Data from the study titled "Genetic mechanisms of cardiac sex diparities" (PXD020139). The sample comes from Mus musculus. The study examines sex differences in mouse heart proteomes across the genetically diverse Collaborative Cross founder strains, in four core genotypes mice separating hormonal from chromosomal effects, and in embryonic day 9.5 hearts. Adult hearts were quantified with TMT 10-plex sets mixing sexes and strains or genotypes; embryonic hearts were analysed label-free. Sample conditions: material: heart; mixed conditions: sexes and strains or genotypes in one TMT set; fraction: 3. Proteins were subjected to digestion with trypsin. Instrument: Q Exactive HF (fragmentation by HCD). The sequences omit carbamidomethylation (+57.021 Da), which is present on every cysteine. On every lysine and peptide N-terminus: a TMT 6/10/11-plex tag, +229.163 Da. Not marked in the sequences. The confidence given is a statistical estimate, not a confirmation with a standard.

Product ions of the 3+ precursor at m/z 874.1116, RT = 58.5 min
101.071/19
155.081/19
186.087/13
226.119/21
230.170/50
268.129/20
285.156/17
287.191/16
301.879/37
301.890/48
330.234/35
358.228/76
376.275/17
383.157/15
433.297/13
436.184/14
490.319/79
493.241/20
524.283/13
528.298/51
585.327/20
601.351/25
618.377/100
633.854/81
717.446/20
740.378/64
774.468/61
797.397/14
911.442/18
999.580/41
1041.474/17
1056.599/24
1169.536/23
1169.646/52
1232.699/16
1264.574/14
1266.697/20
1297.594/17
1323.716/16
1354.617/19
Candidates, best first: not identified